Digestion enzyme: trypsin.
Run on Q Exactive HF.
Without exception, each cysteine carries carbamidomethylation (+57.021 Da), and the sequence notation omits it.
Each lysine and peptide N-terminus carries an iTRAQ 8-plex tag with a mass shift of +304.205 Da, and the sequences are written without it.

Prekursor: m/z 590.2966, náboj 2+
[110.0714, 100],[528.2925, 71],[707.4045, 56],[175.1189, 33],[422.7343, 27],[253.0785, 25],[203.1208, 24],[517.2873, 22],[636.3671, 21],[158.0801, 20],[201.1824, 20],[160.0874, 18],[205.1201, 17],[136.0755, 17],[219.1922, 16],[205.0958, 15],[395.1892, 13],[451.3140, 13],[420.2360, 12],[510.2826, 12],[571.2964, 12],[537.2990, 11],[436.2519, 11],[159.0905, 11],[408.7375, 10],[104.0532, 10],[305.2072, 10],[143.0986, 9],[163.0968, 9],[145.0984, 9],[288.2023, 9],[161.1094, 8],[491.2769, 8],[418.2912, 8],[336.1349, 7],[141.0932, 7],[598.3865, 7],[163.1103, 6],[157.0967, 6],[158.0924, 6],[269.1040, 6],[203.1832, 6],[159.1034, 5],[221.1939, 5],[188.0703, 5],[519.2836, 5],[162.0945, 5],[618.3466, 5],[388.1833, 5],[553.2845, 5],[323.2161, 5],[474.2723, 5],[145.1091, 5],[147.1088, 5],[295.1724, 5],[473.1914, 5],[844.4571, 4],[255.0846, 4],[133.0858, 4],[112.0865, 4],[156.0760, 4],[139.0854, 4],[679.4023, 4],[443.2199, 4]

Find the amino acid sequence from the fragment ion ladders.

For precursor m/z 590.2966 and charge 2+: neutral mass 1178.579 Da.

Here is the y series, read from the C-terminus and starting from water plus a proton (19.018):
y1 205.0958: +186.0780 = W
y2 336.1349: +131.0391 = M
y3 473.1914: +137.0565 = H
Intact peptide (MH+) less the final y ion: 706.39 = a stretch that the mass alone does not identify

b fragments, read from the N-terminus, starting with one proton (1.007):
b1 436.2519: +435.2446 = M with the terminal +304.21
b2 537.2990: +101.0471 = T
b3 636.3671: +99.0681 = V
b4 707.4045: +71.0374 = A
b5 844.4571: +137.0526 = H
The last b ion falls 317.12 short of MH+ minus water, which corresponds to possibly M + W (order not shown)

The peptide that matches is MTVAHMW, with a calculated mass of 1178.588 Da.

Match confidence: near certain, 99%
Fragment matches: imm(H) = 110.07; b4 = 707.40; b5^2 = 422.73; b3 = 636.37; y1 = 205.10; b2 = 537.30; b1 = 436.25; imm(W) = 159.09; imm(M) = 104.05; y2 = 336.13; b2-H2O = 519.28; y3 = 473.19; b5 = 844.46